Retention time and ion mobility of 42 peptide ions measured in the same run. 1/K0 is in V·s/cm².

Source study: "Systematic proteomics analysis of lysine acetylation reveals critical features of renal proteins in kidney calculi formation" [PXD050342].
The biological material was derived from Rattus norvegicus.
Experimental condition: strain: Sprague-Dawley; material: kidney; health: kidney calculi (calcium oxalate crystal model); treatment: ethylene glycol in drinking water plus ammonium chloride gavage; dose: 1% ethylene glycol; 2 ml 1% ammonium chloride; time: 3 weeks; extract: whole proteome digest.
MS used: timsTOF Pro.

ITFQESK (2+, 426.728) RT 15.5 min; 1/K0 = 0.794
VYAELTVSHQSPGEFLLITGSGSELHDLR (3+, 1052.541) RT 74.9 min; 1/K0 = 1.314
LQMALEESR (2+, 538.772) RT 29.6 min; 1/K0 = 0.901
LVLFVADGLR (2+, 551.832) RT 72.3 min; 1/K0 = 0.915
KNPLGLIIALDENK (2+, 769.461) RT 70.8 min; 1/K0 = 1.058
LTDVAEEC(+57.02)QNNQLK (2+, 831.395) RT 21.1 min; 1/K0 = 1.077
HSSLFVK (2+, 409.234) RT 14.6 min; 1/K0 = 0.838
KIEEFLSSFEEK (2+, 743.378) RT 54.0 min; 1/K0 = 1.077
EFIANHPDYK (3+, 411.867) RT 18.4 min; 1/K0 = 0.778
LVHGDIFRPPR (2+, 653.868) RT 26.5 min; 1/K0 = 1.000
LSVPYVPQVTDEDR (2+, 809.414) RT 58.5 min; 1/K0 = 1.058
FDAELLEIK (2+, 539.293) RT 62.5 min; 1/K0 = 0.886
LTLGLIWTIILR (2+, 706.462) RT 88.9 min; 1/K0 = 1.018
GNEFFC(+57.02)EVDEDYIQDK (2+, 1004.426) RT 63.2 min; 1/K0 = 1.189
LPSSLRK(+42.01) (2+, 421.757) RT 39.4 min; 1/K0 = 0.797
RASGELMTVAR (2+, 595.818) RT 17.0 min; 1/K0 = 0.935
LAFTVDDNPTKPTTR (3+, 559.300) RT 34.7 min; 1/K0 = 0.854
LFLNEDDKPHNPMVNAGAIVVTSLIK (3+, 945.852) RT 79.0 min; 1/K0 = 1.134
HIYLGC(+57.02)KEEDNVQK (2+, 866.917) RT 12.9 min; 1/K0 = 1.161
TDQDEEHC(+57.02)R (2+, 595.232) RT 4.7 min; 1/K0 = 0.886
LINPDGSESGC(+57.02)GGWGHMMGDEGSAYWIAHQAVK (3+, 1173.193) RT 65.1 min; 1/K0 = 1.123
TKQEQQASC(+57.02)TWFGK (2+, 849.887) RT 24.0 min; 1/K0 = 1.094
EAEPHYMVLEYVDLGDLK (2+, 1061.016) RT 78.1 min; 1/K0 = 1.254
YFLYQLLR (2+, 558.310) RT 77.0 min; 1/K0 = 0.917
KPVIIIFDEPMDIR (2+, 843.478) RT 73.2 min; 1/K0 = 1.116
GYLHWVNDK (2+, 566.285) RT 31.5 min; 1/K0 = 0.915
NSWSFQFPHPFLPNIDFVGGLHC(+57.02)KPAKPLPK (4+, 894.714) RT 69.2 min; 1/K0 = 1.148
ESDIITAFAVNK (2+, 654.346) RT 59.5 min; 1/K0 = 0.976
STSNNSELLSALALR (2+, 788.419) RT 68.2 min; 1/K0 = 1.069
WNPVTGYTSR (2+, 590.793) RT 36.7 min; 1/K0 = 0.908
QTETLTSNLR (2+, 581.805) RT 21.8 min; 1/K0 = 0.932
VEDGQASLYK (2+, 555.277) RT 15.3 min; 1/K0 = 0.908
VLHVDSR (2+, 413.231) RT 8.3 min; 1/K0 = 0.826
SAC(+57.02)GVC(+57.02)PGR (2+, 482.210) RT 8.1 min; 1/K0 = 0.823
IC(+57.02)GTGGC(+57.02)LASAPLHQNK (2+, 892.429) RT 23.0 min; 1/K0 = 1.211
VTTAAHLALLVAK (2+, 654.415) RT 47.4 min; 1/K0 = 1.037
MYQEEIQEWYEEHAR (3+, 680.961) RT 56.9 min; 1/K0 = 0.949
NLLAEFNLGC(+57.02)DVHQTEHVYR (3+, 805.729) RT 61.3 min; 1/K0 = 0.997
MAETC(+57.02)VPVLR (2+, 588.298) RT 40.1 min; 1/K0 = 0.912
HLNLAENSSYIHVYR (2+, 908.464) RT 37.7 min; 1/K0 = 1.171
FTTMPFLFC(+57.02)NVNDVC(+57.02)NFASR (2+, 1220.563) RT 80.9 min; 1/K0 = 1.312
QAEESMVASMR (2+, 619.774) RT 24.6 min; 1/K0 = 0.934